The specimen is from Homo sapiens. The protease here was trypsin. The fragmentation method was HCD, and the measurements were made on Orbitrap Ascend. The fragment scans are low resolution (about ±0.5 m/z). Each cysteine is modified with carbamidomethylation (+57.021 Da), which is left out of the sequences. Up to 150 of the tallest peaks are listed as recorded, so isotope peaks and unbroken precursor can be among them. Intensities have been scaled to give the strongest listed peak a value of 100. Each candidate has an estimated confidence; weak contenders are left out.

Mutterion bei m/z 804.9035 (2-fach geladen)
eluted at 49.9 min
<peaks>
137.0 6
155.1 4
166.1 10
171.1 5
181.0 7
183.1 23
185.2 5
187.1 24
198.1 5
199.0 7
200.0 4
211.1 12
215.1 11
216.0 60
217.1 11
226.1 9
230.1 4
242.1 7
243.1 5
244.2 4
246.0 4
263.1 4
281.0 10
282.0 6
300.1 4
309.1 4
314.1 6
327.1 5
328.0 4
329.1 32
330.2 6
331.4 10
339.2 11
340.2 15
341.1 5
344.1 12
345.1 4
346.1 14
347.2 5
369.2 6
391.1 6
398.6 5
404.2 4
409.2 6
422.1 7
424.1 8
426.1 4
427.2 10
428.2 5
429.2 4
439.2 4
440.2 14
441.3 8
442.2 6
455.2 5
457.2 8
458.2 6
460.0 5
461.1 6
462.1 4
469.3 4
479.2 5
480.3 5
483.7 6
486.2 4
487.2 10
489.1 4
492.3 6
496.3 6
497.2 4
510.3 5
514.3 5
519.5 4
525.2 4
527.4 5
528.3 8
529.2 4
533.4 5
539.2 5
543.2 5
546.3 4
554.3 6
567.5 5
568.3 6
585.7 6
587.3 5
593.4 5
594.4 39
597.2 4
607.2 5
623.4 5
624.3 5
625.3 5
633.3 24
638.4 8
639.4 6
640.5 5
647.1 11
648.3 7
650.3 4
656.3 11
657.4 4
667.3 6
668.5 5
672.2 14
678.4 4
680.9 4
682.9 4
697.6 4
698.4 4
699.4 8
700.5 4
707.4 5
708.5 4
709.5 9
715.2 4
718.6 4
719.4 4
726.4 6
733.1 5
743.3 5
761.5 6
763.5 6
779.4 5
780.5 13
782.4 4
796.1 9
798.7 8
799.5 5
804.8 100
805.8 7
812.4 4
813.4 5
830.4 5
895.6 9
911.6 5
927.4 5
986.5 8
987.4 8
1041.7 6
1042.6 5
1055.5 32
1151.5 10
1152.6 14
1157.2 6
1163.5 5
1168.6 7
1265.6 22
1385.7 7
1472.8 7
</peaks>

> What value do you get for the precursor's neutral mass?
1607.792 Da; that is (m/z − 1.00728) times 2.

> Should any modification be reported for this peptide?
Yes. Mods: a heavy SILAC label on K15.

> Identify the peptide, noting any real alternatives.
1. TLEPICDADPSALAK(+8.01)	secure, 99%

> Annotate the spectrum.
155.1 = y1, 187.1 = a2, 215.1 = b2, 226.1 = y2, 339.2 = y3, 344.1 = b3, 528.3 = y10^2, 554.3 = b5, 594.4 = y6, 633.3 = y12^2, 709.5 = y7, 780.5 = y8, 796.1 = parent-H2O^2, 895.6 = y9, 1055.5 = y10, 1168.6 = y11, 1265.6 = y12

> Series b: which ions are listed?
b2, b3 and b5.

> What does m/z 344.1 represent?
The m/z 344.1 peak is b3, meaning the first 3 residues (TLE), charge 1+.